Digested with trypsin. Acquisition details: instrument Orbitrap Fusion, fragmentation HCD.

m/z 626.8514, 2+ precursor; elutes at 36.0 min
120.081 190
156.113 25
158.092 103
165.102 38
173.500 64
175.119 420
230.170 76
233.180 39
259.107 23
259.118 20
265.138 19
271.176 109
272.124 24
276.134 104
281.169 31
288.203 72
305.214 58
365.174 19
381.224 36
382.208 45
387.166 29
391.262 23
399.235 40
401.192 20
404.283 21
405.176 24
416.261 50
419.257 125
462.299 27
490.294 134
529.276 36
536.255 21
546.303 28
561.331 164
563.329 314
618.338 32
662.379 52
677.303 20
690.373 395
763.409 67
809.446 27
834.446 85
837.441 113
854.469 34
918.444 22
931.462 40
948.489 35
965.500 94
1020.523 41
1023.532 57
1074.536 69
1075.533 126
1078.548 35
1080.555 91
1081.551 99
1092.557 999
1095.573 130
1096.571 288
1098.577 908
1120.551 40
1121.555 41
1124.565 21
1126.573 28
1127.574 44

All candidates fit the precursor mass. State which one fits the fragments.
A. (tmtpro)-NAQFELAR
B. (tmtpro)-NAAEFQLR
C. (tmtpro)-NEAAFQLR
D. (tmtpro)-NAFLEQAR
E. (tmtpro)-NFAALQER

Candidate B, (tmtpro)-NAAEFQLR.

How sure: 0.99
Marked peaks: y1+ +R (175.12), y2+ +L (288.20), y3+ +Q (416.26), y4+ +F (563.33), y6+ +AE (763.41), y6++ (382.21), y7+ +A (834.45), b1+ +(tmtpro)-N (419.26), b2+ +A (490.29), b3+ +A (561.33), b4+ +E (690.37), b5+ +F (837.44), b6+ +Q (965.50), y1-NH3+ (158.09), y2-NH3+ (271.18), y3-NH3+ (399.24), y4-NH3+ (546.30), a1+ (391.26), a2+ (462.30), a4+ (662.38), a5+ (809.45), prec-NH3++ (618.34), int. AAE (272.12), int. FQ (276.13), int. EFQ-H2O (387.17), int. EFQ (405.18), Imm-F (120.08), cleaved tag (305.21)